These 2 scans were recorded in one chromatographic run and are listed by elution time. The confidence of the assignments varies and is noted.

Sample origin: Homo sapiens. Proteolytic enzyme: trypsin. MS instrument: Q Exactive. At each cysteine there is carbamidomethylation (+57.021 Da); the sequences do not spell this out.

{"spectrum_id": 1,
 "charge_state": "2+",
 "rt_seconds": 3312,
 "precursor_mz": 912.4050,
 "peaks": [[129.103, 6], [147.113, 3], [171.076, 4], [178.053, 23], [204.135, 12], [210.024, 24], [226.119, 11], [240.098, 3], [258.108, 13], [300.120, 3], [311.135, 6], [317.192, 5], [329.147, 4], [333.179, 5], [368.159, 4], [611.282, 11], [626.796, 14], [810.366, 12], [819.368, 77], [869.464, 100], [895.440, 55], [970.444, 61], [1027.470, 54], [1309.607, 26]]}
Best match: GEP(ox)GSAGPQGPP(ox)GPSGEEGK
Estimated probability: 35%
Other candidates: none in contention
Assignments: 147.11 is y1 | 204.14 is y2 | 333.18 is y3 | 970.44 is y10 | 1027.47 is y11 | 626.80 is y13^2+ | 1309.61 is y14 | 819.37 is y18^2+ | 300.12 is b3 | 129.10 is y1-H2O | 810.37 is y18-H2O^2+ | 171.08 is int P(ox)G | 226.12 is int PQ | 240.10 is int P(ox)GS-H2O | 258.11 is int P(ox)GS | 329.15 is int P(ox)GSA

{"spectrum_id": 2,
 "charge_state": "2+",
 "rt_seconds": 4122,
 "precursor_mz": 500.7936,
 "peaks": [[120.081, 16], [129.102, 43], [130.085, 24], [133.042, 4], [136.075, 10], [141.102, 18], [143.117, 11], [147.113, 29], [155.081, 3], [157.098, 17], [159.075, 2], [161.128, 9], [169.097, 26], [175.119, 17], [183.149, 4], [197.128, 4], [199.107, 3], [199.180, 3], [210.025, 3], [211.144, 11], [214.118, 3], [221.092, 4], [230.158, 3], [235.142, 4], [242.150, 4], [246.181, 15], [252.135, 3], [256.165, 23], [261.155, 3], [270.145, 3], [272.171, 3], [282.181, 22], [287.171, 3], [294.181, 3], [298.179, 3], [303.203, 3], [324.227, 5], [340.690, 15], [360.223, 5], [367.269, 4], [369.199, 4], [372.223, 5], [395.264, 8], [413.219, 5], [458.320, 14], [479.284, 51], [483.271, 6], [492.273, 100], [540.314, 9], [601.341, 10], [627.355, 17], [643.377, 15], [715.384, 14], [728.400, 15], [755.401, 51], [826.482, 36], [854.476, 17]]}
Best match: SRPSDVIVK
Estimated probability: 45%
Other candidates: (carb)-LSPKASQVK (10%)
Assignments (first sequence): 147.11 is y1 | 246.18 is y2 | 755.40 is b7 | 854.48 is b8 | 129.10 is y1-H2O | 130.09 is y1-NH3 | 643.38 is y6-NH3 | 369.20 is b7-H2O^2+ | 826.48 is a8 | 492.27 is precursor-NH3^2+